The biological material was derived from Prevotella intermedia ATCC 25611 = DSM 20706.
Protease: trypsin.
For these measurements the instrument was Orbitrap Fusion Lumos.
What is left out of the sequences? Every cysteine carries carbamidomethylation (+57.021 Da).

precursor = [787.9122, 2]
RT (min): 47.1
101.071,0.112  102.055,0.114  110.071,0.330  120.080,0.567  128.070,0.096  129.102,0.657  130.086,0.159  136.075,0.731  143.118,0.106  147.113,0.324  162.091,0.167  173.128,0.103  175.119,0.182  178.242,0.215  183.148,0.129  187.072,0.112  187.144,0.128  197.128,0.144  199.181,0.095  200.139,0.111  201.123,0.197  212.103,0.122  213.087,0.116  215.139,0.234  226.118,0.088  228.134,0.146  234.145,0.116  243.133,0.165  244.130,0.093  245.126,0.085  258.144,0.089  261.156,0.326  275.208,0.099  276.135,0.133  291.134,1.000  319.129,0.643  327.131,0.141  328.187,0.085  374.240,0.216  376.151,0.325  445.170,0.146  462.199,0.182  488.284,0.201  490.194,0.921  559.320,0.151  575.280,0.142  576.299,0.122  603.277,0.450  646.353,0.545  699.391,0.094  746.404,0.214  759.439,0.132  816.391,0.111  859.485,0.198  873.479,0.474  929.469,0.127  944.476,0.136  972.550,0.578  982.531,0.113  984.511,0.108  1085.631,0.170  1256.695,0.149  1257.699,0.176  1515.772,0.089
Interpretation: (+26)-YEGNIVNISANIGGK
Certainty: fairly high, 90%
Theoretical neutral mass: 1573.8100 Da; Precursor mass error: -0.1 ppm; Explained intensity: 67%; Bonds covered: 12 of 14; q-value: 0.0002; Residues the ladder does not order: Y1-E2
Peak identities:
291.134,a2
490.194,b4
136.075,immonium Y
129.102,y1-H2O
319.129,b2
972.550,y10
646.353,y7
873.479,y9
603.277,b5
261.156,y3
376.151,b3
147.113,y1
374.240,y4
488.284,y5
201.123,internal IS
462.199,a4
1257.699,y13 iso1
1085.631,y11
162.091,a1
130.086,y1-NH3
559.320,y6
1256.695,y13
228.134,internal NI
575.280,a5
759.439,y8
929.469,b8
102.055,immonium E
187.072,internal EG
816.391,b7
200.139,internal NI-CO
173.128,internal IS-CO
244.130,y3-NH3